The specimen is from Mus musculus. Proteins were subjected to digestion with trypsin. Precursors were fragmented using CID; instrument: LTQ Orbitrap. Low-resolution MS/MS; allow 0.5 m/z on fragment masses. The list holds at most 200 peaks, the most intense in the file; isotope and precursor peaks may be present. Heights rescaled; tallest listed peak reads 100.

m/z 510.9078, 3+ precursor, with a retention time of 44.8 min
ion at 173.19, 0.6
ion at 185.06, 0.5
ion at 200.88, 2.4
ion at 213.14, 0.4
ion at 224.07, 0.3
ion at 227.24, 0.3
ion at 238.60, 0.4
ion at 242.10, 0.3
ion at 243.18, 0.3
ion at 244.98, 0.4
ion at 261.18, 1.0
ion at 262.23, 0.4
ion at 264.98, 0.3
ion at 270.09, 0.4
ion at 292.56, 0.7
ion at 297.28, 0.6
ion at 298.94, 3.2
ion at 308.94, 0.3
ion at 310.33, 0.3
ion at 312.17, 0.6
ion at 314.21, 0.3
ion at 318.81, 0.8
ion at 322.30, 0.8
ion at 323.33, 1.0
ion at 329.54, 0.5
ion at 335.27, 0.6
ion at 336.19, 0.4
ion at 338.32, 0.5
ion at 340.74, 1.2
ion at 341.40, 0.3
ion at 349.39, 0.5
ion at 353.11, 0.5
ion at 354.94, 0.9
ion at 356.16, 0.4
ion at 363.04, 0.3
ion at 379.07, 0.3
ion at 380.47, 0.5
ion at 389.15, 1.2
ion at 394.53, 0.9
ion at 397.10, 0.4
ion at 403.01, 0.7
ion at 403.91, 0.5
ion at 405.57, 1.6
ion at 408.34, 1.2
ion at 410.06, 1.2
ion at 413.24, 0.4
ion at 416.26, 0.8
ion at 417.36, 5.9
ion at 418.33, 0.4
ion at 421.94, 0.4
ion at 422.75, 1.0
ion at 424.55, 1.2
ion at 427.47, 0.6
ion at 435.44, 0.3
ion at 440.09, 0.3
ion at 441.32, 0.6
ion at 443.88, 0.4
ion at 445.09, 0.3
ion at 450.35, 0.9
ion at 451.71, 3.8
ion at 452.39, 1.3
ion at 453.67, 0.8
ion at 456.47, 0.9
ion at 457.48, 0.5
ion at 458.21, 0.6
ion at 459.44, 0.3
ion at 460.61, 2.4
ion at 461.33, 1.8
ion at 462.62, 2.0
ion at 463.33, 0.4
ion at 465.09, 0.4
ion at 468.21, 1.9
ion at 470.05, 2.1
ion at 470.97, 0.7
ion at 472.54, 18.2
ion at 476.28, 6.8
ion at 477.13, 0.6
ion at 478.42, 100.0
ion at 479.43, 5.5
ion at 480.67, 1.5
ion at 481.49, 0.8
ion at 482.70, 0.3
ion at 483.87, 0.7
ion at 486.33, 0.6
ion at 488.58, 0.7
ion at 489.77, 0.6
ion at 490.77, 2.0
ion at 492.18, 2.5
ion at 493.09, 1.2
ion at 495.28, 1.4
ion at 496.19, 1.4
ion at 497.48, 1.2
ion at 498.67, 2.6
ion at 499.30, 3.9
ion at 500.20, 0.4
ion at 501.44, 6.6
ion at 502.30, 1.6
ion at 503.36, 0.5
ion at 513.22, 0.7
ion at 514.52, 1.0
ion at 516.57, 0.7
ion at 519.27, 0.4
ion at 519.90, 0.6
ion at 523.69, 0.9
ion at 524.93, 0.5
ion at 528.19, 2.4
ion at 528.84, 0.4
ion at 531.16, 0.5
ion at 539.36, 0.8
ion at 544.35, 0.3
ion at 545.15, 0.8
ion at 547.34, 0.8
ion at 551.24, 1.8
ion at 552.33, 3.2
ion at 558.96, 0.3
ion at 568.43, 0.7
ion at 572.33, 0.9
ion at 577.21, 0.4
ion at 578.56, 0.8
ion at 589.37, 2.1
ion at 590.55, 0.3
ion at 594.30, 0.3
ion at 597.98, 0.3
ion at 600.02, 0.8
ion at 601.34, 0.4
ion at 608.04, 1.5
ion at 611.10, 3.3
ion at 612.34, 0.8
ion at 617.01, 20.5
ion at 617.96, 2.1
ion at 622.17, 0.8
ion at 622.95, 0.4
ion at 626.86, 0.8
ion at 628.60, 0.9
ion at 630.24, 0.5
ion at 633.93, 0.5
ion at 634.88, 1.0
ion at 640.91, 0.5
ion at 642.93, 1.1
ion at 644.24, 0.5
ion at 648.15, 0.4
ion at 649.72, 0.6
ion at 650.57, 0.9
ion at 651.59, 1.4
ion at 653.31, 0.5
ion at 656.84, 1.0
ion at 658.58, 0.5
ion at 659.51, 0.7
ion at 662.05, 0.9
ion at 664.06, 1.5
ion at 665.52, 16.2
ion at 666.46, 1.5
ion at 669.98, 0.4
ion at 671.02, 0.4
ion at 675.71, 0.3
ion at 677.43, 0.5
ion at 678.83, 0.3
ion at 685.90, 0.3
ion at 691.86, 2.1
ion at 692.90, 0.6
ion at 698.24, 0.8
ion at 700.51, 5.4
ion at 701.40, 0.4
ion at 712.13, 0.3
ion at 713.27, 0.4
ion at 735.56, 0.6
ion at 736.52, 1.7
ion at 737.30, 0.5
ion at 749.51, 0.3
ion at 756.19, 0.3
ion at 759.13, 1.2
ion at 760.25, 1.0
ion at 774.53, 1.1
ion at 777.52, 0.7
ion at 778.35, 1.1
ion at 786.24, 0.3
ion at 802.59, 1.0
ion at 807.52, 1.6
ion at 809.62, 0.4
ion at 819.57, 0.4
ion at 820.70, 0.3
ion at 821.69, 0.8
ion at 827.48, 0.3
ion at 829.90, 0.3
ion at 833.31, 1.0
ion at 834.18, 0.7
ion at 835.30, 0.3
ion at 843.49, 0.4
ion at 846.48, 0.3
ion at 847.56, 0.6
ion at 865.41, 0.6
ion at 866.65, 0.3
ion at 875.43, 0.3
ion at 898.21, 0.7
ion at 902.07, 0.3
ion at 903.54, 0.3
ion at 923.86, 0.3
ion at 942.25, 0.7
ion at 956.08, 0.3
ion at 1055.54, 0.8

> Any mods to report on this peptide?
Yes, this peptide has phosphorylation on S2.

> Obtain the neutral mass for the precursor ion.
1529.702 Da, from (m/z − 1.00728) × 3.

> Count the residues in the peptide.
Number of residues: 13.

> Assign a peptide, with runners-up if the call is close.
* MS(ph)PSKSPFLPTMK - near certain, 98%

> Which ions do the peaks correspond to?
[(478.42, "precursor-H3PO4+++"), (617.01, "y11++"), (476.28, "y4+"), (417.36, "y7++"), (700.51, "y12++"), (451.71, "y8-H2O++"), (611.10, "b5+"), (298.94, "b2+"), (460.61, "y8++"), (589.37, "y5+"), (462.62, "b8-H2O++"), (477.13, "y4+ isotope"), (590.55, "y5+ isotope")]

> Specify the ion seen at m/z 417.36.
The identity of the m/z 417.36 peak is y7++: the last 7 residues (PFLPTMK), charge 2+.

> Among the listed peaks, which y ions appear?
y4, y5, y7, y8, y11 and y12.

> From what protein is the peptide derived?
AT-rich interactive domain-containing protein 1B (Arid1b, E9Q4N7), residues 1624 to 1636.